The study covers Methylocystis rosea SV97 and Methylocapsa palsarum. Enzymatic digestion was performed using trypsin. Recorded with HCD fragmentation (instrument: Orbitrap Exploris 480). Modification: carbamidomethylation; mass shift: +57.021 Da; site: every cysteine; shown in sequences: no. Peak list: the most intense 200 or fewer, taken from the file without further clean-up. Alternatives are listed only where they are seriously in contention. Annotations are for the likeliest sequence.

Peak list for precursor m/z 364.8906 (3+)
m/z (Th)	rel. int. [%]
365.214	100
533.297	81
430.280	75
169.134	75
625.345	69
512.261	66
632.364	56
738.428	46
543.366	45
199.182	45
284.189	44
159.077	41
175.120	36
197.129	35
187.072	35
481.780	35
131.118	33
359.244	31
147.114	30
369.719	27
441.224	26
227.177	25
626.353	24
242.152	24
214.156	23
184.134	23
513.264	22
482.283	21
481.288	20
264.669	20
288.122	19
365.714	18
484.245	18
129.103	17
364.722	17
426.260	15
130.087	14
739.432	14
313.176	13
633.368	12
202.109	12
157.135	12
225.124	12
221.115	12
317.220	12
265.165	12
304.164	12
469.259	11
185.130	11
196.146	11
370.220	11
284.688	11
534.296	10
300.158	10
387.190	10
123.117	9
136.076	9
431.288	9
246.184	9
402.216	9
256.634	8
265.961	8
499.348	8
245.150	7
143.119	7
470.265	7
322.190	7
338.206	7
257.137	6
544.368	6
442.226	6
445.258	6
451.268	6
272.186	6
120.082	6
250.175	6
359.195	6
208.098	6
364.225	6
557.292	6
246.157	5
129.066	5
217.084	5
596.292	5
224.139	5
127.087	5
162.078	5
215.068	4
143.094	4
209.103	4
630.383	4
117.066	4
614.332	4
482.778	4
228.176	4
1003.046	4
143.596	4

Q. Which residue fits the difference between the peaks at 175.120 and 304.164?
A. Gap of 129.044 observed, consistent with residue mass 129.043 for glutamate (E).

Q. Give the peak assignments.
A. 175.120 y1 +R, 304.164 y2 +E, 441.224 y3 +H, 221.115 y3++, 512.261 y4 +A, 256.634 y4++, 625.345 y5 +L, 313.176 y5++, 738.428 y6 +L, 369.719 y6++, 426.260 y7++ +I, 242.152 b2 +LQ, 481.288 y8-H2O++, 481.780 y8-NH3++, 224.139 b2-H2O, 225.124 b2-NH3, 338.206 b3-NH3, 451.268 b8-NH3++, 214.156 a2, 322.190 internal LAH, 370.220 y6++ iso1, 442.226 y3 iso1, 482.283 y8-NH3++ iso1, 513.264 y4 iso1, 626.353 y5 iso1, 739.432 y6 iso1

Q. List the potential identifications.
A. LQILLAHER - 99%

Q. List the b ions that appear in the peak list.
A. b2.

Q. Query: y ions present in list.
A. y1, y2, y3, y4, y5, y6 and y7.

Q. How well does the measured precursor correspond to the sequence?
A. The calculated m/z equals 364.8890; accordingly, the error equals +4.4 ppm.